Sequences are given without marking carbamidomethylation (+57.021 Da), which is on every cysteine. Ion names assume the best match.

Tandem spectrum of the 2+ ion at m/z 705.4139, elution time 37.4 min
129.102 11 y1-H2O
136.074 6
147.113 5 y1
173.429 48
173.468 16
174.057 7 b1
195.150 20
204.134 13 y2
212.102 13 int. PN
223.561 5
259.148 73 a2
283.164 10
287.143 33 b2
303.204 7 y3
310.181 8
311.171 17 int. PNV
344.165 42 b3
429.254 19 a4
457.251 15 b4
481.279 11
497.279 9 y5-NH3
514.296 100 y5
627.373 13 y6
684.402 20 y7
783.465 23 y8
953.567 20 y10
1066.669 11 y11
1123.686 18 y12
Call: [Acetyl]-MIGIGIVGLPNVGK
Chance of being right: 0.99
Modifications: acetylation on the N-terminus
Elemental formula: C64H112N16O17S
Theoretical neutral mass: 1408.8112 Da
Mass error: +1.4 ppm
Bond coverage: 11 of 13
From protein: Ribosome-binding ATPase YchF (ychF, D5RB30)
Measured neutral mass: 1408.813 Da

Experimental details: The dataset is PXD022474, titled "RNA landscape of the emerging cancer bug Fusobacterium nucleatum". The specimen is from Fusobacterium nucleatum subsp. nucleatum ATCC 23726. Sample conditions: strain: ATCC 23726. Enzyme: trypsin. Data were collected with HCD fragmentation on Orbitrap Fusion.